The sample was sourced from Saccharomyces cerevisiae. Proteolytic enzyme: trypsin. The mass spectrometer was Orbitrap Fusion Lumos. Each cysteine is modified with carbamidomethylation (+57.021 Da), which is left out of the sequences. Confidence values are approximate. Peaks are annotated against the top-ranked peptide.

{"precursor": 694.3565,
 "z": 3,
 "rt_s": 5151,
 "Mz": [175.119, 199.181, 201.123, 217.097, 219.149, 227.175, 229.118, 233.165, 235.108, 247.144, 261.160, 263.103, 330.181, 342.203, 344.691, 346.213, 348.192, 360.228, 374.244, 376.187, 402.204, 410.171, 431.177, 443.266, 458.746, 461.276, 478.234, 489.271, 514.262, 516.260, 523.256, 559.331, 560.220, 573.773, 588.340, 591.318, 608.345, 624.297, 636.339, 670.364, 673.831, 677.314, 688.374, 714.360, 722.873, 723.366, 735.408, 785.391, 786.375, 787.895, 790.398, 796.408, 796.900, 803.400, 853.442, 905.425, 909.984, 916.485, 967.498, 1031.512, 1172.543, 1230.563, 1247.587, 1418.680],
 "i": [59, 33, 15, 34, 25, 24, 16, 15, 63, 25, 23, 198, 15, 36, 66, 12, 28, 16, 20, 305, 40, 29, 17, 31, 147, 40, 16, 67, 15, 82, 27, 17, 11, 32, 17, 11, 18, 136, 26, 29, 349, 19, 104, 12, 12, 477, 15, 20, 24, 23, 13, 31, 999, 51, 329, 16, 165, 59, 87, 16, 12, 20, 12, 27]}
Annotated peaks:
* 796.900 = y13++
* 723.366 = y12++
* 673.831 = y11++
* 853.442 = y14++
* 376.187 = b3+
* 263.103 = b2+
* 909.984 = y15++
* 458.746 = y7++
* 624.297 = y10++
* 688.374 = y5+
* 967.498 = y16++
* 516.260 = y8++
* 489.271 = b4+
* 344.691 = y5++
* 235.108 = a2+
* 175.119 = y1+
* 916.485 = y7+
* 803.400 = y6+
* 402.204 = y6++
* 461.276 = a4+
* 342.203 = int(DLL)
* 199.181 = int(LL-CO)
* 573.773 = y9++
* 670.364 = y5-H2O+
* 348.192 = a3+
* 636.339 = b5+
* 247.144 = int(FV)
* 219.149 = int(FV-CO)
* 227.175 = int(LL)
* 786.375 = y6-NH3+
* 787.895 = y13-H2O++
* 261.160 = int(LF)
* 374.244 = int(LLF)
* 1230.563 = y10-NH3+
* 785.391 = y6-H2O+
* 608.345 = a5+
* 559.331 = y4+
* 431.177 = int(VTDD)
* 229.118 = int(DL)
* 360.228 = int(LFV)
* 1031.512 = y8+
* 233.165 = int(LF-CO)
* 201.123 = int(VT)
* 735.408 = b6+
* 514.262 = int(N(+0.98)EIR)
* 346.213 = int(FVV)
* 1247.587 = y10+
* 714.360 = y12-H2O++
Top hit: FDLLFVVTDDIN(+0.98)EIRDR
Probability: 0.99
Next best: none
Mods: deamidation on N12; Matched intensity: 93%; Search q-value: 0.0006; Source protein: DNA replication licensing factor MCM3 (MCM3, P24279); Position in protein: 543-559; Organism: Saccharomyces cerevisiae; Measured neutral mass: 2080.048 Da